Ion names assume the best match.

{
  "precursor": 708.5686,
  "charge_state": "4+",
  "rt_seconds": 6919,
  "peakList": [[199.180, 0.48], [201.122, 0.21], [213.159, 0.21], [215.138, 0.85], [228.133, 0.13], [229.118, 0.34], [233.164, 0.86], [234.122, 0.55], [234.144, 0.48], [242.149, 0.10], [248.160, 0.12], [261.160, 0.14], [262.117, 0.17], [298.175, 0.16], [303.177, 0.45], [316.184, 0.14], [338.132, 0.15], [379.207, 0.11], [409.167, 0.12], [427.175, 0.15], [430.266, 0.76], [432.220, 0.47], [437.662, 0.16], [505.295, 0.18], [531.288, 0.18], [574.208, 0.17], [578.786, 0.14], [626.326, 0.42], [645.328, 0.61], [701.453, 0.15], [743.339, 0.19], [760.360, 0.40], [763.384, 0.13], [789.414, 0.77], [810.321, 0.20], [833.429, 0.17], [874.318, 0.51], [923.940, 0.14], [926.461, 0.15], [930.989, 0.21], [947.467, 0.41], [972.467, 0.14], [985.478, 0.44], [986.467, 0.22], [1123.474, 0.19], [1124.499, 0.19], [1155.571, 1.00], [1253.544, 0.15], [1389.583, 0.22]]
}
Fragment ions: {"y(2)": 303.177, "y(3)": 432.220, "y(4)": 531.288, "y(5)": 645.328, "y(6)": 760.360, "y(9)": 1123.474, "y(11)": 1389.583, "b(4)": 427.175, "b(5)": 574.208, "b(8)": 874.318, "b(8) 2+": 437.662, "y(6)-NH3": 743.339, "b(3)-H2O": 338.132, "b(4)-H2O": 409.167, "b(8)-CH4SO": 810.321, "IQH internal": 379.207}
Candidates, best first:
* AM(ox)HAM(ox)ANDLTIIQHETC(mmts)LDNVEQR (90%)
Modifications: oxidation on M2, oxidation on M5 and methylthio (MMTS) blocking on C17
Chemical formula: C114H187N35O41S4
Monoisotopic mass: 2830.2507 Da
Precursor error: -1.9 ppm
Share of listed intensity explained: 29%
Protein match: ER membrane protein complex subunit 3 (EMC3, P36039)
Protein positions: 224-247
Observed mass: 2830.245 Da
Residues the ladder does not order: A1-A4, A6-D8, L9-Q13, H14-E15, T16-L18, Q23-R24

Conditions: Derived from Saccharomyces cerevisiae. Recorded for this sample: material: whole cell lysate, affinity pulldown eluate; medium: YPD; time: mid-exponential phase. Enzyme: trypsin. MS used: Q Exactive.